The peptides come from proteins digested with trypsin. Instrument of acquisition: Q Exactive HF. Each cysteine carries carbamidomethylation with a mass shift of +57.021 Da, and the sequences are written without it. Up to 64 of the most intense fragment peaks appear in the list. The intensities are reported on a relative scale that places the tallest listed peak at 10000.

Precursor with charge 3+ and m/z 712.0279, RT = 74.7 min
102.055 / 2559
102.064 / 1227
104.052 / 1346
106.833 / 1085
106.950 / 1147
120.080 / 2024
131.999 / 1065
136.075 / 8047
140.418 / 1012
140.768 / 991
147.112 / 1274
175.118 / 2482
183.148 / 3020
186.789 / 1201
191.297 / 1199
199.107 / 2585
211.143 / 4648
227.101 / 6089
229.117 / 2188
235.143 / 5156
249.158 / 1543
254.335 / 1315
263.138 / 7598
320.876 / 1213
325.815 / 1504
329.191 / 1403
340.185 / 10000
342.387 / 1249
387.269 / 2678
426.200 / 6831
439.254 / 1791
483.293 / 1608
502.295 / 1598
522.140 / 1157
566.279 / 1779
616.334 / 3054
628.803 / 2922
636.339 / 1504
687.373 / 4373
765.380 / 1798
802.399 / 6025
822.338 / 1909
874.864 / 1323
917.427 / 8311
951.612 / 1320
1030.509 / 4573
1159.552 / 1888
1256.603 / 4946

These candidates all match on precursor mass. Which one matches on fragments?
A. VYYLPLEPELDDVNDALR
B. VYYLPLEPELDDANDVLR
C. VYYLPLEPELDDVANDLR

It is B, VYYLPLEPELDDANDVLR. Count the b and y ions that match: 11 for A, 14 for B and 11 for C.

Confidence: almost certain
Peak labels:
102.055 Imm-E
136.075 Imm-Y
175.118 y1
183.148 LP-CO internal
199.107 EP-CO internal
211.143 LP internal
227.101 EP internal
229.117 LD internal
235.143 a2
263.138 b2
340.185 PLE internal
387.269 y3
426.200 b3
502.295 y4
566.279 PLEPE internal
616.334 y5
628.803 y11^2
636.339 b5
687.373 y6
802.399 y7
917.427 y8
1030.509 y9
1159.552 y10
1256.603 y11